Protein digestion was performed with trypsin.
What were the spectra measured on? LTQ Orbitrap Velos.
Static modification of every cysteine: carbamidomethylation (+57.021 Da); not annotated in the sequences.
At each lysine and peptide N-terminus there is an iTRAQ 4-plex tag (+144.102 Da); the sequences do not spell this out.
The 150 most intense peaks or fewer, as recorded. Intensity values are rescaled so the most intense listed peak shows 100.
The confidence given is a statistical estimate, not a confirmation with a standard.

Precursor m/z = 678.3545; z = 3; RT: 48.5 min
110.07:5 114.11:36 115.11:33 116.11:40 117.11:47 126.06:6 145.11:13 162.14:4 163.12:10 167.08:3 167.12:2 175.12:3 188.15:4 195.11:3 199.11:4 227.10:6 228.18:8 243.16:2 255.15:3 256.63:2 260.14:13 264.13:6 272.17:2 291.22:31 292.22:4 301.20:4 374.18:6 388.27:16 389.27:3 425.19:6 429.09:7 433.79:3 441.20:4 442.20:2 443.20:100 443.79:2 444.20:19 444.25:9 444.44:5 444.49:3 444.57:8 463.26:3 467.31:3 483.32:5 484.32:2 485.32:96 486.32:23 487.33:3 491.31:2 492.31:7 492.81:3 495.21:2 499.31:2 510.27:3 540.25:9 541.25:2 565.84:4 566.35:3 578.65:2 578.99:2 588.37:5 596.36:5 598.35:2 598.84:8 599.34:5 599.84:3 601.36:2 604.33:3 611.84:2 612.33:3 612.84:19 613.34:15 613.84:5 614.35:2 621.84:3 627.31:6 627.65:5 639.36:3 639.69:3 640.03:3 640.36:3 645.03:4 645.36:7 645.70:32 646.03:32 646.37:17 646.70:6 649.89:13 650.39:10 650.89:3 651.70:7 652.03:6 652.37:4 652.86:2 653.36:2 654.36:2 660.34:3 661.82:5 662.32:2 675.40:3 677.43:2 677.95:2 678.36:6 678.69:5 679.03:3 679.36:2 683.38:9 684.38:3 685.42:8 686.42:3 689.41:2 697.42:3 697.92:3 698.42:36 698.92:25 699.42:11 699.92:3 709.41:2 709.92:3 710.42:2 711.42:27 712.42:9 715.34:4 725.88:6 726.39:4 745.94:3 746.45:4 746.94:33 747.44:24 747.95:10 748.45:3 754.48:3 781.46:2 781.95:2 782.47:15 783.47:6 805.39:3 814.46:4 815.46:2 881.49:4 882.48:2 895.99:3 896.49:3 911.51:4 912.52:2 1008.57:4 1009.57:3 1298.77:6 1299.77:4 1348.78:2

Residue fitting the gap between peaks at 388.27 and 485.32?
Peak-to-peak difference 97.05; matches proline (P), residue mass 97.05.

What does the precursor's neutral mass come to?
Applying (m/z − 1.00728) × 3 yields 2032.042 Da.

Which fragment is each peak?
y1 +K = 291.22 | y2 +P = 388.27 | y3 +P = 485.32 | y3²⁺ = 243.16 | y5 +PE = 711.42 | y6²⁺ +K = 492.31 | y7²⁺ +F = 565.84 | y8²⁺ +A = 601.36 | y9 +P = 1298.77 | y9²⁺ = 649.89 | y10²⁺ +P = 698.42 | y11²⁺ +P = 746.94 | b1 +D = 260.14 | b2 +N = 374.18 | b9²⁺ = 661.82 | y3-H2O = 467.31 | y4-H2O = 596.36 | y10-H2O²⁺ = 689.41 | y12-H3PO4²⁺ = 781.46 | b3-H3PO4 = 443.20 | b4-H3PO4 = 540.25 | b7-H3PO4 = 805.39 | b9-H3PO4²⁺ = 612.84 | b11-H3PO4²⁺ = 725.88 | p-H3PO4³⁺ = 645.70 | p³⁺ = 678.36 | int PP-CO = 167.12 | int PP = 195.11 | int PE-CO = 199.11 | int PE = 227.10 | int AFK = 491.31 | int KPE = 499.31 | int PPPAF = 510.27 | int PAFK = 588.37 | int FKPE = 646.37 | int PPAFK = 685.42 | int PPPAFK = 782.47 | int PAFKPE = 814.46 | tag ion = 145.11 | reporter ion = 114.11 | reporter ion = 115.11 | reporter ion = 116.11 | reporter ion = 117.11 | y1 M+1 = 292.22 | y2 M+1 = 389.27 | b3-H3PO4 M+1 = 444.20 | y3 M+1 = 486.32 | y3 M+2 = 487.33 | y6²⁺ M+1 = 492.81 | b4-H3PO4 M+1 = 541.25 | y7²⁺ M+1 = 566.35 | b9-H3PO4²⁺ M+1 = 613.34 | b9-H3PO4²⁺ M+2 = 613.84 | b9-H3PO4²⁺ M+3 = 614.35 | p-H3PO4³⁺ M+1 = 646.03 | y9²⁺ M+1 = 650.39 | y9²⁺ M+2 = 650.89 | b9²⁺ M+1 = 662.32 | p³⁺ M+1 = 678.69 | p³⁺ M+2 = 679.03 | p³⁺ M+3 = 679.36 | int PPAFK M+1 = 686.42 | y10²⁺ M+1 = 698.92 | y10²⁺ M+2 = 699.42 | y10²⁺ M+3 = 699.92 | y5 M+1 = 712.42 | b11-H3PO4²⁺ M+1 = 726.39 | y11²⁺ M+1 = 747.44 | y11²⁺ M+2 = 747.95 | y11²⁺ M+3 = 748.45 | y12-H3PO4²⁺ M+1 = 781.95 | int PPPAFK M+1 = 783.47 | int PAFKPE M+1 = 815.46 | y9 M+1 = 1299.77

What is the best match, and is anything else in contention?
DNS(ph)PPPAFKPEPPK (99%)